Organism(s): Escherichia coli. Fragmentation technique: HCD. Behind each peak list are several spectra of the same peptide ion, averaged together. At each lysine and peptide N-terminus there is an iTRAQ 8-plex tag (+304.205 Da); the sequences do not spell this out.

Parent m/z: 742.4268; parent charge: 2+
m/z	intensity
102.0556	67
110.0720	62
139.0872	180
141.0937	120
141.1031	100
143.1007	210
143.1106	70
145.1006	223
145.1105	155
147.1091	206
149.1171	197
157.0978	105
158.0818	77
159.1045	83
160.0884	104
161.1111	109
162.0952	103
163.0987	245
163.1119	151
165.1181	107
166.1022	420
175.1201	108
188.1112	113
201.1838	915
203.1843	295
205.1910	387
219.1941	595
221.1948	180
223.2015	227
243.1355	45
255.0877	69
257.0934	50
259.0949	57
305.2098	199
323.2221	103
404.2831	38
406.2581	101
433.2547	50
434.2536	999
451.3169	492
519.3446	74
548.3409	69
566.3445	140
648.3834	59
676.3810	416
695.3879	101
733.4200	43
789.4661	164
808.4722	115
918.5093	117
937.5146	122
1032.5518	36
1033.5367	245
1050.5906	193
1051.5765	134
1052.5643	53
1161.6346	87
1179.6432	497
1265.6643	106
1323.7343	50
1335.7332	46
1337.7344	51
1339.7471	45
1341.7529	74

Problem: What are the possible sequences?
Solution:
#1 EIELEDK	0.99

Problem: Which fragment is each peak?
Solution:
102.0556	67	immonium E
110.0720	62	none
139.0872	180	none
141.0937	120	none
141.1031	100	none
143.1007	210	none
143.1106	70	none
145.1006	223	none
145.1105	155	none
147.1091	206	none
149.1171	197	none
157.0978	105	none
158.0818	77	none
159.1045	83	none
160.0884	104	none
161.1111	109	none
162.0952	103	none
163.0987	245	none
163.1119	151	none
165.1181	107	none
166.1022	420	none
175.1201	108	none
188.1112	113	none
201.1838	915	none
203.1843	295	none
205.1910	387	none
219.1941	595	none
221.1948	180	none
223.2015	227	none
243.1355	45	none
255.0877	69	none
257.0934	50	none
259.0949	57	none
305.2098	199	whole tag
323.2221	103	none
404.2831	38	none
406.2581	101	a_1
433.2547	50	none
434.2536	999	b_1
451.3169	492	y_1
519.3446	74	a_2
548.3409	69	y_2-H2O
566.3445	140	y_2
648.3834	59	a_3
676.3810	416	b_3
695.3879	101	y_3
733.4200	43	prec-H2O^2
789.4661	164	b_4
808.4722	115	y_4
918.5093	117	b_5
937.5146	122	y_5
1032.5518	36	none
1033.5367	245	b_6
1050.5906	193	y_6
1051.5765	134	y_6+i
1052.5643	53	y_6+2i
1161.6346	87	none
1179.6432	497	none
1265.6643	106	none
1323.7343	50	none
1335.7332	46	none
1337.7344	51	none
1339.7471	45	none
1341.7529	74	none